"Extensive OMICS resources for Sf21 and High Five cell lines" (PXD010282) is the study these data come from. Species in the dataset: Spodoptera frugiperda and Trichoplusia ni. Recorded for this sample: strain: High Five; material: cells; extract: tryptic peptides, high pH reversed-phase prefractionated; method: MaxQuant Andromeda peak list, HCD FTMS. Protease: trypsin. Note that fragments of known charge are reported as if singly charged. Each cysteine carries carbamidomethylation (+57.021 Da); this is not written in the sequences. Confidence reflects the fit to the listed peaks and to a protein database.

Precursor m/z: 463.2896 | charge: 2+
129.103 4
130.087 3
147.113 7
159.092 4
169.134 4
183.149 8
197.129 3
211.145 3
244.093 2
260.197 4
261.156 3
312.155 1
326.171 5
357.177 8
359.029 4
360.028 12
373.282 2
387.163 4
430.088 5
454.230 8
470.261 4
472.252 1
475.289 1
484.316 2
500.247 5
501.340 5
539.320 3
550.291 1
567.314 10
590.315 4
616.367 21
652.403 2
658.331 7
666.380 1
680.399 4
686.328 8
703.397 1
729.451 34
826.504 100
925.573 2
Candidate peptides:
- VPLDQLLK (prob. 0.99)
Formula: C43H76N10O12; Theoretical neutral mass: 924.5644 Da; Error: +0.2 ppm; Matched intensity: 78%; Bond coverage: 7 of 7; Protein: Glyoxylate reductase/hydroxypyruvate reductase (LOC113497316, A0A7E5VWY3); Location: 196-203; Organism: Trichoplusia ni; Precursor neutral mass: 924.565 Da
Interpreted peaks: 129.10 [y1-H2O], 130.09 [y1-NH3], 147.11 [y1], 169.13 [a2], 183.15 [internal-PL-CO], 197.13 [b2], 211.15 [internal-PL], 244.09 [internal-DQ], 260.20 [y2], 326.17 [internal-PLD], 357.18 [internal-LDQ], 373.28 [y3], 454.23 [internal-PLDQ], 470.26 [internal-LDQL], 484.32 [y4-NH3], 501.34 [y4], 567.31 [internal-PLDQL], 616.37 [y5], 666.38 [b6], 680.40 [internal-PLDQLL], 729.45 [y6], 826.50 [y7], 925.57 [parent]